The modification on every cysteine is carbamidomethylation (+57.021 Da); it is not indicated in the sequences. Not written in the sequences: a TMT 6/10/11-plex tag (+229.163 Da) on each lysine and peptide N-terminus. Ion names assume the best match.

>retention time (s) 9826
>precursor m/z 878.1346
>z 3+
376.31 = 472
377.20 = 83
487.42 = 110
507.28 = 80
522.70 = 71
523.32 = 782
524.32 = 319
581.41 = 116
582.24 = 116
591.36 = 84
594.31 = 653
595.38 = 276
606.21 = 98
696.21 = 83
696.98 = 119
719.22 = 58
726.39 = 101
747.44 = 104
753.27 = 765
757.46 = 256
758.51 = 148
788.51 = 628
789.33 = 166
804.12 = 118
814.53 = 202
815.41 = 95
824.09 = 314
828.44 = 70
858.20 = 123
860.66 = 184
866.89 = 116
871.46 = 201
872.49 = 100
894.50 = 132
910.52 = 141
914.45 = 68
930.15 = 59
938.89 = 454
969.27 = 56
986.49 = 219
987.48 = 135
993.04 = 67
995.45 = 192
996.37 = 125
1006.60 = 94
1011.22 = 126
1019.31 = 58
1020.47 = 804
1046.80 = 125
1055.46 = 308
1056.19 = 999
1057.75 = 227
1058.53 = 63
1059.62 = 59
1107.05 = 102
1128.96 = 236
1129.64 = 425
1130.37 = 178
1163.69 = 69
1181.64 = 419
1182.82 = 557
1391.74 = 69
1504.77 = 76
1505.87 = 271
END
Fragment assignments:
| m/z | ion |
|---|---|
| 376.31 | y1 +K |
| 523.32 | y2 +F |
| 594.31 | y3 +A |
| 757.46 | y4 +Y |
| 814.53 | y5 +G |
| 871.46 | y6 +G |
| 986.49 | y7 +D |
| 726.39 | y12++ |
| 487.42 | b2 +QE |
| 747.44 | b4 +PY |
| 894.50 | b5 +F |
| 995.45 | b6 +T |
| 1181.64 | b7 +W |
| 591.36 | b7++ |
| 1391.74 | b9 +PL |
| 1504.77 | b10 +I |
| 753.27 | b10++ |
| 788.51 | b11++ +A |
| 824.09 | b12++ +A |
| 938.89 | b15++ +DGG |
| 1020.47 | b16++ +Y |
| 1055.46 | b17++ +A |
| 1163.69 | b7-H2O |
| 1011.22 | b16-H2O++ |
| 1128.96 | b18++ or y18-H2O++ |
| 377.20 | y1 13C |
| 524.32 | y2 13C |
| 595.38 | y3 13C |
| 758.51 | y4 13C |
| 815.41 | y5 13C |
| 872.49 | y6 13C |
| 987.48 | y7 13C |
| 996.37 | b6 13C |
Sequence: QEPYFTWPLIAADGGYAFK
P(correct): 0.99
Modifications: only the fixed ones; Calculated mass: 2631.3779 Da; Share of listed intensity explained: 64%; From protein: Maltose/maltodextrin-binding periplasmic protein (malE, P0AEX9); Observed mass: 2631.382 Da; Order not shown by the fragments: Q1-E2, P3-Y4, P8-L9

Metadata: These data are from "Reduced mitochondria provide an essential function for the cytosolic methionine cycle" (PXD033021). Sample: Paratrimastix pyriformis. Protein cleavage by trypsin. MS instrument: Orbitrap Fusion | fragmentation: CID. Expect fragment mass errors of up to 0.5 m/z.